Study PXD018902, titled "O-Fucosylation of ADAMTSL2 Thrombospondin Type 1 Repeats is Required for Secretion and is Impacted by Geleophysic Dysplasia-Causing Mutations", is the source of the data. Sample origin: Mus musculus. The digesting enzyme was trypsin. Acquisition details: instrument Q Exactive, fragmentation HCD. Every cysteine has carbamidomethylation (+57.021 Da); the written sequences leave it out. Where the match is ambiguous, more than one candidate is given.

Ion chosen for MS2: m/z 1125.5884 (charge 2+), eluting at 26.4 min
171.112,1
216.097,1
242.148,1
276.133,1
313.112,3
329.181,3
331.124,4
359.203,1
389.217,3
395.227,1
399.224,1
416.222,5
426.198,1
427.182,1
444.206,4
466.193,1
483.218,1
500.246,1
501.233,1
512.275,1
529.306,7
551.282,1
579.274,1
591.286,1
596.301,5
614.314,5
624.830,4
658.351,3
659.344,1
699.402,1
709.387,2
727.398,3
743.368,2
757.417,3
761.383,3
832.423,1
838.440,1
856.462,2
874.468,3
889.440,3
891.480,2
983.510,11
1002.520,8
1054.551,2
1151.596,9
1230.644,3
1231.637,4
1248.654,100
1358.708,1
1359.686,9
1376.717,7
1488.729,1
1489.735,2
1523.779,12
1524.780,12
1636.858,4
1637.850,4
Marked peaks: 359.20 y3, 416.22 y4, 529.31 y5, 658.35 y6, 757.42 y7, 983.51 y9, 1054.55 y10, 1151.60 y11, 1248.65 y12, 624.83 y12++, 1376.72 y13, 1523.78 y14, 1636.86 y15, 171.11 b2, 399.22 b4, 614.31 b6, 727.40 b7, 874.47 b8, 1002.52 b9, 512.28 y5-NH3, 1230.64 y12-H2O, 1231.64 y12-NH3, 1358.71 y13-H2O, 1359.69 y13-NH3, 596.30 b6-H2O, 709.39 b7-H2O, 856.46 b8-H2O, 699.40 a7, 216.10 SQ internal, 242.15 QL internal, 276.13 FQ internal, 313.11 N[Deamidated]SQ-H2O internal, 329.18 SQL internal, 331.12 N[Deamidated]SQ internal, 389.22 QLF internal, 444.21 LN[Deamidated]SQ internal, 1524.78 y14 13C, 1637.85 y15 13C
Candidate: LGLN[Deamidated]SQLFQPPAPEVELGPSR
Assignment confidence: good, 95%
Also possible: none
Mods: deamidation on N4 | Elemental formula: C101H160N26O32 | Calculated mass: 2249.1692 Da | Precursor error: -3.1 ppm | Explained intensity: 90% | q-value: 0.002 | From protein: ADAMTS-like protein 2 (Adamtsl2, Q7TSK7) | Location: 386-406 | Protein's organism: Mus musculus | Precursor neutral mass: 2249.162 Da